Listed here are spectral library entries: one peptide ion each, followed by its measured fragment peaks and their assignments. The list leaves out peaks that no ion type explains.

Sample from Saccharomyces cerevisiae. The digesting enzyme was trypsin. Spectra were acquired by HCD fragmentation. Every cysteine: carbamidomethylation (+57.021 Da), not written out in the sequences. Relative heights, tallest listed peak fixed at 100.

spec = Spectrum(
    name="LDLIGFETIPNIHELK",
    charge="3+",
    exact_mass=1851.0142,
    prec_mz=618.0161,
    peak_list={110.072: (4, "imm H"), 120.081: (23, "imm F"), 129.103: (4, "y1-H2O"), 147.114: (5, "y1"), 177.104: (14, "int(GF-CO)"), 187.146: (4, "int(TI-CO)"), 199.182: (12, "int(LI-CO)"), 201.125: (16, "a2"), 205.099: (11, "int(GF)"), 213.089: (5, "int(ET-H2O)"), 215.141: (3, "int(TI)"), 227.177: (4, "int(LI)"), 229.120: (30, "b2"), 231.099: (4, "int(ET)"), 260.199: (4, "y2"), 334.143: (6, "int(GFE)"), 342.206: (29, "b3"), 360.159: (3, "int(FET-H2O)"), 378.169: (4, "int(FET)"), 399.227: (4, "int(DLIG)"), 425.746: (16, "y7^2+"), 435.191: (9, "int(GFET)"), 462.250: (3, "int(PNIH)"), 526.303: (9, "y4"), 591.292: (15, "int(PNIHE)"), 699.379: (4, "y12^2+"), 704.378: (12, "int(PNIHEL)"), 753.430: (4, "y6"), 850.484: (100, "y7"), 963.568: (10, "y8"), 1064.616: (15, "y9"), 1193.662: (6, "y10"), 1397.751: (6, "y12")}
)
Est. probability: 0.99

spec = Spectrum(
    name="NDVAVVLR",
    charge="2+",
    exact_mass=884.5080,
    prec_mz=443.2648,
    peak_list={86.097: (32, "imm L/I"), 87.056: (14, "a1"), 88.040: (17, "imm D"), 143.119: (7, "int(VA-CO)"), 158.094: (5, "y1-NH3"), 171.114: (8, "int(VA)"), 175.121: (25, "y1"), 185.167: (7, "int(VL-CO)"), 202.084: (25, "a2"), 212.069: (4, "b2-H2O"), 213.053: (5, "b2-NH3"), 213.162: (4, "int(VL)"), 230.079: (58, "b2"), 270.184: (9, "int(VAV)"), 271.179: (9, "y2-NH3"), 288.206: (8, "y2"), 311.138: (3, "b3-H2O"), 312.122: (8, "b3-NH3"), 329.149: (21, "b3"), 370.249: (5, "y3-NH3"), 387.276: (24, "y3"), 400.187: (3, "b4"), 486.345: (36, "y4"), 557.383: (100, "y5"), 656.452: (37, "y6"), 771.480: (8, "y7")}
)
Est. probability: 0.99

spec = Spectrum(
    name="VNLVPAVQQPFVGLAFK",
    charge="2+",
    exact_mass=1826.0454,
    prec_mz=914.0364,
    peak_list={120.081: (27, "imm F"), 129.103: (11, "y1-H2O"), 130.087: (7, "y1-NH3"), 141.103: (6, "int(PA-CO)"), 147.114: (10, "y1"), 169.098: (12, "int(PA)"), 186.125: (5, "a2"), 197.130: (7, "int(VP)"), 200.141: (8, "int(NL-CO)"), 214.120: (71, "b2"), 228.136: (9, "int(NL)"), 242.152: (6, "int(GLA)"), 268.168: (8, "int(VPA)"), 294.184: (7, "y2"), 299.211: (6, "a3"), 327.206: (100, "b3"), 381.253: (8, "int(LVPA)"), 396.228: (15, "int(PAVQ)"), 398.279: (9, "a4"), 426.275: (12, "b4"), 524.288: (13, "int(PAVQQ)"), 535.328: (7, "y5"), 701.405: (27, "y13^2+"), 878.521: (27, "y8"), 1134.638: (8, "y10"), 1233.719: (9, "y11"), 1401.801: (75, "y13")}
)
Est. probability: 0.99

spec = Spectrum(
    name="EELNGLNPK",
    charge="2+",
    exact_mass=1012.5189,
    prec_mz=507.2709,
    peak_list={84.045: (18, "imm E-H2O"), 84.081: (20, "imm K-NH3"), 86.097: (100, "imm L/I"), 87.056: (4, "imm N"), 102.056: (16, "a1"), 129.103: (27, "y1-H2O"), 130.087: (8, "y1-NH3"), 147.114: (20, "y1"), 226.157: (9, "y2-H2O"), 228.136: (10, "int(LN)"), 231.099: (31, "a2"), 241.084: (22, "b2-H2O"), 244.168: (53, "y2"), 259.095: (25, "b2"), 285.158: (9, "int(LNG)"), 341.185: (10, "y3-NH3"), 354.170: (6, "b3-H2O"), 358.212: (22, "y3"), 369.715: (5, "y7-NH3^2+"), 399.202: (4, "int(NGLN)"), 471.297: (6, "y4"), 525.235: (10, "b5-H2O"), 528.319: (41, "y5"), 625.336: (19, "y6-NH3"), 642.363: (44, "y6"), 738.421: (8, "y7-NH3"), 755.448: (25, "y7")}
)
Est. probability: 0.99